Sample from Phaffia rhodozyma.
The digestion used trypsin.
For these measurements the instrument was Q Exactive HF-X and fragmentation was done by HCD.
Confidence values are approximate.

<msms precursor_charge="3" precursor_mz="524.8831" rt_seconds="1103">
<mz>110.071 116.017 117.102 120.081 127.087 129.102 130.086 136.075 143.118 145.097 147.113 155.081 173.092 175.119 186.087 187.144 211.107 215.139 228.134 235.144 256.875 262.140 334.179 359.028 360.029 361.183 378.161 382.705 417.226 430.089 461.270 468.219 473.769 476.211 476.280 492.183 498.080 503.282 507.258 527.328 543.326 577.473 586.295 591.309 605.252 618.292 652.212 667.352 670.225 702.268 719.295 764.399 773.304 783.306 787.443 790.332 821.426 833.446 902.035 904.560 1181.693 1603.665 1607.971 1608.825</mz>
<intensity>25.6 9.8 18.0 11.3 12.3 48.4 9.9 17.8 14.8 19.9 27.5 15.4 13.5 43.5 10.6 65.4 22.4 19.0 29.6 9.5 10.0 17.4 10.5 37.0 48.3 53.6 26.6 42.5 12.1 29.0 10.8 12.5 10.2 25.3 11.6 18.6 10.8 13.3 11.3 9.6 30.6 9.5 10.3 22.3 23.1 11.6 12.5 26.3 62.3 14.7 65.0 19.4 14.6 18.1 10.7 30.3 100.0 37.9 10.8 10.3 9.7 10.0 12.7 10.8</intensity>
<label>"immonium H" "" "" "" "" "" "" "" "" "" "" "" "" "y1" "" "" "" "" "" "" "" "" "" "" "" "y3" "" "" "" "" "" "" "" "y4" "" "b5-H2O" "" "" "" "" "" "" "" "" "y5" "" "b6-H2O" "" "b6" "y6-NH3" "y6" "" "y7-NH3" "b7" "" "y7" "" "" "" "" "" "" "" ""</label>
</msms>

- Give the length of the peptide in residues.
  14 residues in total.

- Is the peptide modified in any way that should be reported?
  Yes. Mods: carbamidomethylation on C6.

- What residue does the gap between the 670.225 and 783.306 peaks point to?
  The spacing of 113.081 matches leucine or isoleucine (L/I), whose residue mass is 113.084.

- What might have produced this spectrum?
  EGHADC[Carbamidomethyl]IANEDGER
Certainty: firm, 99%
Not ruled out: n/a

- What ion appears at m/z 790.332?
  The peak at m/z 790.332 comes from y7, that is, the last 7 residues (ANEDGER), charge 1+.

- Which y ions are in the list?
  y1, y3, y4, y5, y6 and y7.

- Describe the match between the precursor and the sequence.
  Error in ppm: +0.3 (calculated m/z 524.8830).